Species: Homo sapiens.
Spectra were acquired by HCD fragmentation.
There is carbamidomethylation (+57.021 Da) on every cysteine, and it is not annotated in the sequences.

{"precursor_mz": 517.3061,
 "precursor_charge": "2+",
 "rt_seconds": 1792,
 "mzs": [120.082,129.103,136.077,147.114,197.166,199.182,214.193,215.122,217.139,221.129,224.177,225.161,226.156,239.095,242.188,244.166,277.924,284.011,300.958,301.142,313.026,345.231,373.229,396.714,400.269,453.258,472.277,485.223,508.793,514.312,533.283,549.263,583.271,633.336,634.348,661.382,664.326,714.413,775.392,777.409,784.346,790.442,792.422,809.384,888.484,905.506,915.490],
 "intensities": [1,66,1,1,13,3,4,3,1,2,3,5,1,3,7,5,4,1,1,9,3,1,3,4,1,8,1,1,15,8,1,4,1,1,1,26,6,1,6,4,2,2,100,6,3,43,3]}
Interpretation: KIMFNRPK
ID confidence: 0.99
Molecular formula: C47H80N14O10S
Monoisotopic mass: 1032.5903 Da
Order taken from the database: none
Ions assigned: imm(F) (120.082); y1-H2O (129.103); y1 (147.114); a2 (214.193); b2-H2O (224.177); b2-NH3 (225.161); y2-H2O (226.156); b2 (242.188); y2 (244.166); a3 (345.231); b3 (373.229); y6++ (396.714); y3 (400.269); y7++ (453.258); parent-NH3++ (508.793); y4 (514.312); int. MFNR (549.263); b5 (634.348); y5 (661.382); y6-NH3 (775.392); b6 (790.442); y6 (792.422); y7-NH3 (888.484); y7 (905.506)